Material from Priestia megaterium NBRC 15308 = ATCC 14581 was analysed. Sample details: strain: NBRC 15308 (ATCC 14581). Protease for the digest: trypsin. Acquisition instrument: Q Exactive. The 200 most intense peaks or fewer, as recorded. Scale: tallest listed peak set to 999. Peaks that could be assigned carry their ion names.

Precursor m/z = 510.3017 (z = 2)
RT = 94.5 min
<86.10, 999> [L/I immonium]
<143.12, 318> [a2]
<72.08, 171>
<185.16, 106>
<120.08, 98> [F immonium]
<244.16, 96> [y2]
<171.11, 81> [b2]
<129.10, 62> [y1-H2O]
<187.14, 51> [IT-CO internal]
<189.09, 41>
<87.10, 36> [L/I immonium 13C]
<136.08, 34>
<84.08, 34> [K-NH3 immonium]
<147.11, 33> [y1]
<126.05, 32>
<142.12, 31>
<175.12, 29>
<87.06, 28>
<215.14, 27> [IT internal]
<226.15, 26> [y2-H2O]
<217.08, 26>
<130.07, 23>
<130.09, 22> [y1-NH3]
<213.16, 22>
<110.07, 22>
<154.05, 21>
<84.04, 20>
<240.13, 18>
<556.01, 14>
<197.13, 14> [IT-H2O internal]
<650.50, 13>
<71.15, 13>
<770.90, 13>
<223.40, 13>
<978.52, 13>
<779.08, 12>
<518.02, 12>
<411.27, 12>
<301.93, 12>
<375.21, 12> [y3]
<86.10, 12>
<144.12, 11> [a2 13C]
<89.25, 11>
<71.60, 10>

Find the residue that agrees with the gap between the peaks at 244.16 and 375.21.
The separation is 131.05, consistent with methionine (M) at residue mass 131.04.

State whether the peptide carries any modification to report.
No modifications to list.

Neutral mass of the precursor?
M = (m/z − 1.00728) × 2 = 1018.589 Da.

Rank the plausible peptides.
1. GLITIFMPK (good, 95%)

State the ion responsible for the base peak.
What appears at m/z 86.10 is L/I immonium, namely the immonium ion of leucine or isoleucine.

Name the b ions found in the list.
b2.

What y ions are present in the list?
y1, y2 and y3.

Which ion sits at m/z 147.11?
Ion y1 is the peak at m/z 147.11: the last residue (K), charge 1+.